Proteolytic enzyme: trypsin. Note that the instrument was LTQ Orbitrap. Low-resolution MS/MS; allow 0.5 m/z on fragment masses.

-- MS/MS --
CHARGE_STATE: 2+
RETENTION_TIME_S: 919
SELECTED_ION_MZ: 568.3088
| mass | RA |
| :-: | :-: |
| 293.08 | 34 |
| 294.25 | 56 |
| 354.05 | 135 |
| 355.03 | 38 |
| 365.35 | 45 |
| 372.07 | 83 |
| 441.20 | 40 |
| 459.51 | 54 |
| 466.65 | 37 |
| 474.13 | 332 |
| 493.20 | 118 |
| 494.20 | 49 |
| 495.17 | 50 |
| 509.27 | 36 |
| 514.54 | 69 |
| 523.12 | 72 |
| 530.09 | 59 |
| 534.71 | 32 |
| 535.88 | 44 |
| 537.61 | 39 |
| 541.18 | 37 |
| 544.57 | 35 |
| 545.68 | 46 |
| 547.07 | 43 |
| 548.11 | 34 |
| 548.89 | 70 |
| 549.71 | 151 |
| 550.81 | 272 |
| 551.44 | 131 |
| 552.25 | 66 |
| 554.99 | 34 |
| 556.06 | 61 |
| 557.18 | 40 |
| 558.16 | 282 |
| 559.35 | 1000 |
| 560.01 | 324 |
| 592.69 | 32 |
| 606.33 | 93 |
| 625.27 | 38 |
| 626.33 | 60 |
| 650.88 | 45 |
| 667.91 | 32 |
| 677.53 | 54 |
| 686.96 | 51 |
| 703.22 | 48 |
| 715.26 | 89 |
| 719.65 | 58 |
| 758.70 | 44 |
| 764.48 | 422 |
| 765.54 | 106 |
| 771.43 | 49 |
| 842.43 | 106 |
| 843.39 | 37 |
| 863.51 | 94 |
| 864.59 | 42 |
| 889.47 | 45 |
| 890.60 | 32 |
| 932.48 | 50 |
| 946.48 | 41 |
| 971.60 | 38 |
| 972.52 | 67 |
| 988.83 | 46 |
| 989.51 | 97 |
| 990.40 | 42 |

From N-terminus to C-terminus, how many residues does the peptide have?
Peptide length = 11 residues.

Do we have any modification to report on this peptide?
No reportable modification.

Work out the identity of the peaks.
294.25 y2 | 354.05 b4-18 | 355.03 b4-18 13C | 365.35 y3 | 372.07 b4 | 441.20 b5-18 | 493.20 y4 | 494.20 y4 13C | 559.35 p-18^2+ | 606.33 y5 | 625.27 b7-18 | 626.33 b7-17 | 764.48 y7 | 765.54 y7 13C | 771.43 b8 | 842.43 b9 | 843.39 b9 13C | 863.51 y8 | 864.59 y8 13C | 946.48 y9-18 | 972.52 b10-17 | 989.51 b10 | 990.40 b10 13C

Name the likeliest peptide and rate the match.
1) GNTVSALQAFK (high)